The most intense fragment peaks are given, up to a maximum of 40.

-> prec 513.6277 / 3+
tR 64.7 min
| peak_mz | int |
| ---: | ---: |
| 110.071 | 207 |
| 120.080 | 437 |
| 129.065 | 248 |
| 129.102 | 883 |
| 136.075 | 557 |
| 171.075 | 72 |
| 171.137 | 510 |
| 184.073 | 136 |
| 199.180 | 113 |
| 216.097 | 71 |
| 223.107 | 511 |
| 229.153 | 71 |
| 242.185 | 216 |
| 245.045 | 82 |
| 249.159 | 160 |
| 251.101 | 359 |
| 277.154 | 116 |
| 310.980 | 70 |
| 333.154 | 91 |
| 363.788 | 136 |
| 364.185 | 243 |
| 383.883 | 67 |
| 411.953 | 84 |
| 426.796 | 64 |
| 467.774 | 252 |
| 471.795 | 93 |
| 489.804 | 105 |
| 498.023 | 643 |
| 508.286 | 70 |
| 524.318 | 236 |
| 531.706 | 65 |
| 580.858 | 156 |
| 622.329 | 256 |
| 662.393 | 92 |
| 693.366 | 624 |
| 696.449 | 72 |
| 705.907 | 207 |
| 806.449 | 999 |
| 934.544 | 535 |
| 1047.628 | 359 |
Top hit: GASYILKLANRLYG [very high]
PTMs: none | Share of listed intensity explained: 61% | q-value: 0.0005 | Taxon: Homo sapiens | Precursor neutral mass: 1537.861 Da
Peak labels:
508.286 → y(4)
622.329 → y(5) +N
693.366 → y(6) +A
806.449 → y(7) +L
934.544 → y(8) +K
467.774 → y(8)²⁺
1047.628 → y(9) +L
524.318 → y(9)²⁺
580.858 → y(10)²⁺ +I
662.393 → y(11)²⁺ +Y
705.907 → y(12)²⁺ +S
129.065 → b(2) +GA
216.097 → b(3) +S
223.107 → int SY-CO
242.185 → int LK
249.159 → int YI-CO
251.101 → int SY
277.154 → int YI
364.185 → int SYI
136.075 → imm(Y)

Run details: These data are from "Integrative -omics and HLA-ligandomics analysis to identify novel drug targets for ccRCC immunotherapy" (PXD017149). Origin (species): Homo sapiens. Conditions of this sample: material: tumor tissue; clinical group: clear cell renal cell carcinoma; extract: HLA class II peptides (Tü39 and L243 immunoprecipitation). Was there a digestion step? No, the peptides were measured without protease treatment. Spectra were acquired by HCD fragmentation; the instrument was LTQ Orbitrap.